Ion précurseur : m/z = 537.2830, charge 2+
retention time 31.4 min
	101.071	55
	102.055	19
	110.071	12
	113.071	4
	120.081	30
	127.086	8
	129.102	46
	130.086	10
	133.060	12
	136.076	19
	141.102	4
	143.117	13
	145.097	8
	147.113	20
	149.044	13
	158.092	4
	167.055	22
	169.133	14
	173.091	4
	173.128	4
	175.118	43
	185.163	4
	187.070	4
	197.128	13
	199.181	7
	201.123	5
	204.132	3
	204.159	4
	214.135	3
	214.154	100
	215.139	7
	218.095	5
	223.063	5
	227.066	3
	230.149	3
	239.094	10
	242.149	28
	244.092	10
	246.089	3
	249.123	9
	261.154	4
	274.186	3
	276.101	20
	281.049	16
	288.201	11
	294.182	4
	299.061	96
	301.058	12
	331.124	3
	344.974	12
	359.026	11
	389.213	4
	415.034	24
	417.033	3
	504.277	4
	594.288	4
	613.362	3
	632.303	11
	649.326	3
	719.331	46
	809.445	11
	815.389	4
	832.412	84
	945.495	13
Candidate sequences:
* (+57.02)-ALLSNEVDR (80%)
Precursor neutral mass: 1072.551 Da
Peak labels: 101.071: a1; 102.055: imm. E; 158.092: y1-NH3; 175.118: y1; 214.154: a2; 242.149: b2; 331.124: internal-SNE; 389.213: y3; 632.303: y5; 719.331: y6; 815.389: y7-NH3; 832.412: y7; 945.495: y8

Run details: Enzymatic digestion was performed using trypsin. Instrument and fragmentation method: Q Exactive, HCD.